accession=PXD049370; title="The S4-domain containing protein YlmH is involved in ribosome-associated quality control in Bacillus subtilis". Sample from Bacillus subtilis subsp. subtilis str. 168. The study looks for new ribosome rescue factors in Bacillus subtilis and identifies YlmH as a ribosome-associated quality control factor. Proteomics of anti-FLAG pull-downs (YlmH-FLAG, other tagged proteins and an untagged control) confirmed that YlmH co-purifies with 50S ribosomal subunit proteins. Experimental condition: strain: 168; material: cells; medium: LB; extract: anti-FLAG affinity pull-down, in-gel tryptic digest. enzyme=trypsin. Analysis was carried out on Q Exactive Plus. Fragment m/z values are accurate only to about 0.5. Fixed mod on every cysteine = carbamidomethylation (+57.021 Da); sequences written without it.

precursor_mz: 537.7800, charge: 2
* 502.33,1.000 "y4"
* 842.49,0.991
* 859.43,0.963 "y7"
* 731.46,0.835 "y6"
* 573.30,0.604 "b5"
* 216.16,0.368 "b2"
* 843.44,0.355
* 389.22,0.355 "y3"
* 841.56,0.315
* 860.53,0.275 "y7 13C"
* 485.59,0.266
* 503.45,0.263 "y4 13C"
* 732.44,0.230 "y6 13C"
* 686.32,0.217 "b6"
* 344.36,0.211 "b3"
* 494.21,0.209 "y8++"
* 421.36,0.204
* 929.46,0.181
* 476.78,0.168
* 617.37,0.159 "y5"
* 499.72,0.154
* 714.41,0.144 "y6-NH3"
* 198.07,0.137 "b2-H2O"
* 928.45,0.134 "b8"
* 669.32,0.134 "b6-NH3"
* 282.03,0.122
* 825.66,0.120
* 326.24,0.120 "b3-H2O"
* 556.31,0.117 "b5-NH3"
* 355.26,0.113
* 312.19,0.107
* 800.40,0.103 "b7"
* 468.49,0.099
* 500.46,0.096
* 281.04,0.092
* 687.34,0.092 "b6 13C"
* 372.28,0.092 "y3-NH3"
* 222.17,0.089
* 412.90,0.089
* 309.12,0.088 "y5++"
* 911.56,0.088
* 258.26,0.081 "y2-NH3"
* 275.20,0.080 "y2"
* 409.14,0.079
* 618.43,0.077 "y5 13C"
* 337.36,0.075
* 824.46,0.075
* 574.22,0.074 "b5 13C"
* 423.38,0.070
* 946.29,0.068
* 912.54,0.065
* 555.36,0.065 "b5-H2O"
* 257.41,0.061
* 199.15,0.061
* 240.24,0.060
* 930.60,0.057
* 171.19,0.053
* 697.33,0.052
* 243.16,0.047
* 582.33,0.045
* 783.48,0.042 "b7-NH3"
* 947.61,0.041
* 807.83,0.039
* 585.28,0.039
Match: SKQNDINQK, probability 0.99
Formula: C43H75N15O17 | Calculated monoisotopic mass: 1073.5465 Da | Explained intensity: 61% | Bond coverage: 8 of 8 | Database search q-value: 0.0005 | Neutral mass: 1073.545 Da | Order not shown by the fragments: none